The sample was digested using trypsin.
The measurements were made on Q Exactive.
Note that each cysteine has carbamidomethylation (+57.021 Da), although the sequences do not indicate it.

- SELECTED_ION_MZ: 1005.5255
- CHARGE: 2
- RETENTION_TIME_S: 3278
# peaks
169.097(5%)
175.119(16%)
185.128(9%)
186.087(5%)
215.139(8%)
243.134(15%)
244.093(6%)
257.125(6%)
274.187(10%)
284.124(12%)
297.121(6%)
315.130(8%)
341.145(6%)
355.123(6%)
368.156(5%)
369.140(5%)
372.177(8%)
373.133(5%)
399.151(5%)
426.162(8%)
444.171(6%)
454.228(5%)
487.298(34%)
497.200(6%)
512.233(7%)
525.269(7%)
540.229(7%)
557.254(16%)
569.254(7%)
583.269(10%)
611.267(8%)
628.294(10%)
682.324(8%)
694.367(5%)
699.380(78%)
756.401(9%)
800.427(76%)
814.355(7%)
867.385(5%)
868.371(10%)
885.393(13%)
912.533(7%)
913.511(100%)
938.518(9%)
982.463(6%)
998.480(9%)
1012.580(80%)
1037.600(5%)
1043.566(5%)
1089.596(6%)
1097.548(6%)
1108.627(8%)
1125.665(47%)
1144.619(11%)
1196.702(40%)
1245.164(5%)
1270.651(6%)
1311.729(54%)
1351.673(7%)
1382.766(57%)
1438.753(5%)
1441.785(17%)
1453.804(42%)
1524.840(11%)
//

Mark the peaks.
175.119 [y(1)], 487.298 [y(4)], 699.380 [y(6)], 800.427 [y(7)], 913.511 [y(8)], 1012.580 [y(9)], 1125.665 [y(10)], 1196.702 [y(11)], 1311.729 [y(12)], 1382.766 [y(13)], 1453.804 [y(14)], 1524.840 [y(15)], 243.134 [b(2)], 372.177 [b(3)], 557.254 [b(5)], 628.294 [b(6)], 814.355 [b(8)], 885.393 [b(9)], 998.480 [b(10)], 1097.548 [b(11)], 1108.627 [y(10)-NH3], 540.229 [b(5)-NH3], 611.267 [b(6)-NH3], 867.385 [b(9)-H2O], 868.371 [b(9)-NH3], 215.139 [a(2)], 185.128 [internal AL], 186.087 [internal NA], 244.093 [internal EN], 257.125 [internal NAA], 297.121 [internal ENA-H2O], 315.130 [internal ENA], 341.145 [internal PDQ], 355.123 [internal EEN-H2O], 373.133 [internal EEN], 444.171 [internal EENA], 454.228 [internal PDQL], 525.269 [internal PDQLA]

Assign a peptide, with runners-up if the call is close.
  LEENAAADALVLTPDQLAR, probability 99%

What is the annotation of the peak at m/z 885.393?
Peak m/z 885.393 -> b(9): the first 9 residues (LEENAAADA), charge 1+.

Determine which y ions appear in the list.
y1, y4, y6, y7, y8, y9, y10, y11, y12, y13, y14 and y15.